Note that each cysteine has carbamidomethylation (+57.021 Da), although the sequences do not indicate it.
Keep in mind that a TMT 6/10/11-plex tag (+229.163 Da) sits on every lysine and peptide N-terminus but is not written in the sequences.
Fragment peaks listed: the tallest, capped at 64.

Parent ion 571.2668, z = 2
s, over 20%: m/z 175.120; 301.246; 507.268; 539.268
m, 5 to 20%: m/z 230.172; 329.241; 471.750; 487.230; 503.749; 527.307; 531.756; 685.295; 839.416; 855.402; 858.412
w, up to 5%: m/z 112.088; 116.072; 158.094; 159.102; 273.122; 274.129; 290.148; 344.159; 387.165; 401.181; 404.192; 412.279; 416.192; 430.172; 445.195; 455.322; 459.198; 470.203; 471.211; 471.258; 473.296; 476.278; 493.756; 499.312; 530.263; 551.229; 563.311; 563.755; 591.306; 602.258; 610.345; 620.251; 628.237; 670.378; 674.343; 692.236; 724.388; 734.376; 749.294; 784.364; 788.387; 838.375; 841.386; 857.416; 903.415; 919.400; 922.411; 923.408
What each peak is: y1 = 175.120, y2 = 290.148, y3 = 404.192, y4 = 551.229, b1 = 329.241, b2 = 476.278, b3 = 591.306, y1-NH3 = 158.094, y2-NH3 = 273.122, y3-NH3 = 387.165, y4-CH4SO = 487.230, y5-CH4SO = 602.258, y6-CH4SO = 749.294, b2-CH4SO = 412.279, b3-CH4SO = 527.307, b4-CH4SO = 674.343, b5-CH4SO = 788.387, b6-CH4SO = 903.415, a1 = 301.246, a3 = 563.311, precursor-CH4SO++ = 539.268, immonium R-NH3 = 112.088, whole tag = 230.172
Likeliest peptide: VM[+15.9949]DM[+15.9949]NDR (very strong)
PTMs: oxidation on M2 and oxidation on M4
Chemical formula: C41[13C]4H77N12[15N]O17S2
Monoisotopic mass: 1140.5106 Da
Precursor mass error: +7.4 ppm
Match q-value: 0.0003
Source protein: Formate--tetrahydrofolate ligase 1 (fhs1, Q251P8)
Measured neutral mass: 1140.519 Da
Order taken from the database: none

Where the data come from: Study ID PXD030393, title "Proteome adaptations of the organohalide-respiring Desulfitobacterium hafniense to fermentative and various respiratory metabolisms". Derived from Desulfitobacterium hafniense DCB-2. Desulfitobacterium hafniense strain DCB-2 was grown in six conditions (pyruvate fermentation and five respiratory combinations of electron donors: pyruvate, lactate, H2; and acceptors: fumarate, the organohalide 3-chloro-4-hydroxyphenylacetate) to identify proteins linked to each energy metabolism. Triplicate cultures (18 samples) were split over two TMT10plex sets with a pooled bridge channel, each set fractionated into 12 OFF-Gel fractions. Protease: trypsin. The mass spectrometer used was Orbitrap Fusion Lumos, with HCD as the fragmentation method.